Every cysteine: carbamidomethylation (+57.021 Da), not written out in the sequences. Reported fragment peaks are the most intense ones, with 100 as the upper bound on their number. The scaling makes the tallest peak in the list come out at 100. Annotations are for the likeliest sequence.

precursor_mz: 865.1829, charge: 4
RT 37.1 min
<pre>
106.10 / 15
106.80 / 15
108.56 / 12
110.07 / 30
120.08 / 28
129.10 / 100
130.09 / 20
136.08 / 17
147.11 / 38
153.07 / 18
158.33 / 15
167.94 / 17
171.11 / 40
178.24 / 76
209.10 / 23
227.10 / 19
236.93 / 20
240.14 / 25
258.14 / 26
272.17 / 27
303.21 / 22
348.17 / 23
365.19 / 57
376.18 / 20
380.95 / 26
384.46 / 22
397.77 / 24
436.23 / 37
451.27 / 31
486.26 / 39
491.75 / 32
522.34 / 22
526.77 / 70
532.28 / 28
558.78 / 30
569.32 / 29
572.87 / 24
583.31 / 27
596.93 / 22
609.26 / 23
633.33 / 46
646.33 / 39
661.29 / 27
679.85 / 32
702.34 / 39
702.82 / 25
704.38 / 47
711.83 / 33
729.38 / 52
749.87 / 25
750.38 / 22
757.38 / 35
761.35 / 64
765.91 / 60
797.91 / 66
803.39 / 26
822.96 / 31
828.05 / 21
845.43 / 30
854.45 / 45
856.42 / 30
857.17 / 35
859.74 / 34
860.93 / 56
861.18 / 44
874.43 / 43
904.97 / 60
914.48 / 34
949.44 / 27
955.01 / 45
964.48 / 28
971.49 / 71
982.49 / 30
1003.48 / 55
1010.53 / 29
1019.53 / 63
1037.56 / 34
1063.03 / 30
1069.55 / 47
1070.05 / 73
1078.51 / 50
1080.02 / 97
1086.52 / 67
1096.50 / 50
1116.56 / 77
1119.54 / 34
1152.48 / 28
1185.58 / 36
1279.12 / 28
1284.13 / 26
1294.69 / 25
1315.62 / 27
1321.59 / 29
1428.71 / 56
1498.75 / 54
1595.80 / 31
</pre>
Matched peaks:
ion	m/z
y1-H2O+	129.10
y19++ isotope	1070.05
y14++	797.91
y16++	904.97
y14-CH4SO++	765.91
precursor-NH3++++	860.93
y13++	729.38
b10+	1078.51
y19++	1069.55
b5+	633.33
y15++	854.45
precursor-NH3++++ isotope	861.18
b8-H2O+	874.43
b1+	171.11
b4+	486.26
y1+	147.11
y19-CH4SO++	1037.56
y12++	679.85
int(VTIH)	451.27
imm(H)	110.07
y14+++	532.28
imm(F)	120.08
b7-H2O+	803.39
b2+	258.14
b13-NH3++	702.82
b2-H2O+	240.14
y12-CH4SO+	1294.69
y1-NH3+	130.09
Suggested sequence: [Acetyl]-KSEVFSTAADNQTEVTIHVLQGERPM[Oxidation]AAQNK - 0.35

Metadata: The biological material was derived from Prevotella intermedia ATCC 25611 = DSM 20706. Experimental condition: strain: ATCC 25611. Digestion was done with trypsin. Recorded with HCD fragmentation (instrument: Orbitrap Fusion Lumos).